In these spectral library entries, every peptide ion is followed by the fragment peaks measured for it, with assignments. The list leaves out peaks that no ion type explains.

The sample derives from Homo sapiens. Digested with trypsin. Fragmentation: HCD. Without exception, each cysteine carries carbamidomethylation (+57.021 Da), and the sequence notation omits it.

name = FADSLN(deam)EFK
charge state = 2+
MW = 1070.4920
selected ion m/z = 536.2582
120.082 : 100 = Imm-F
129.103 : 12 = y1-H2O
130.087 : 5 = y1-NH3
147.114 : 8 = y1
191.119 : 46 = a2
201.125 : 2 = int SL
203.067 : 3 = int DS
217.083 : 2 = int N(deam)E-CO
219.114 : 19 = b2
245.079 : 4 = int N(deam)E
276.171 : 4 = y2-H2O
294.183 : 23 = y2
334.142 : 5 = b3
405.216 : 10 = y3-H2O
423.227 : 12 = y3
538.255 : 27 = y4
651.340 : 9 = y5
738.372 : 17 = y6
835.394 : 6 = y7-H2O
853.399 : 45 = y7
924.439 : 23 = y8
Probability correct: 99%